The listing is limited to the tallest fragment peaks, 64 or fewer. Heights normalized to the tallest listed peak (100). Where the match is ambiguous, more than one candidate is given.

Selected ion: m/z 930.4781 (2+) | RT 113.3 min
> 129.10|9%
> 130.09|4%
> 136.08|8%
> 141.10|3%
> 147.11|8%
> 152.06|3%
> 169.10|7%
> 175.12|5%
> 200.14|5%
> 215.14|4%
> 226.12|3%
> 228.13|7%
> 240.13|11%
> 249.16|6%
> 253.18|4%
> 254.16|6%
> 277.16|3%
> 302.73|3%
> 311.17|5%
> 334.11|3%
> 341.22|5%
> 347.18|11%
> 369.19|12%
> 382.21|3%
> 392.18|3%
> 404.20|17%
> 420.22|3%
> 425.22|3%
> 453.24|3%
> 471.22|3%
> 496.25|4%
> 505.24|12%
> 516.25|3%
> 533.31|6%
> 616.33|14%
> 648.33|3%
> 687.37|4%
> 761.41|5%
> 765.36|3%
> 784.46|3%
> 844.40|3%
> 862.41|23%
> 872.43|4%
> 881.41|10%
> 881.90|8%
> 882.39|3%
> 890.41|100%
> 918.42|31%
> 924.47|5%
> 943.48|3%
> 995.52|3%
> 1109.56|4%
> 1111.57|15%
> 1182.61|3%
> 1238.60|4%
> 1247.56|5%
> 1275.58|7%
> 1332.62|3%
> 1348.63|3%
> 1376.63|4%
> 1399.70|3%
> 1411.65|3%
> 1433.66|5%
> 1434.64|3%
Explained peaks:
147.11 → y1
616.33 → y6
687.37 → y7
943.48 → y11
1111.57 → y13
1182.61 → y14
226.12 → b3
129.10 → y1-H2O
130.09 → y1-NH3
Sequences that fit: {"GPAPAAAAAAPAAGGAAPAAETK": "moderate"}

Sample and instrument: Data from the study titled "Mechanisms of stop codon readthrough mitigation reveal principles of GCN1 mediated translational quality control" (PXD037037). Species listed for the study: Caenorhabditis elegans and Homo sapiens. Enzyme: trypsin. Fragmentation: HCD; instrument: Q Exactive HF.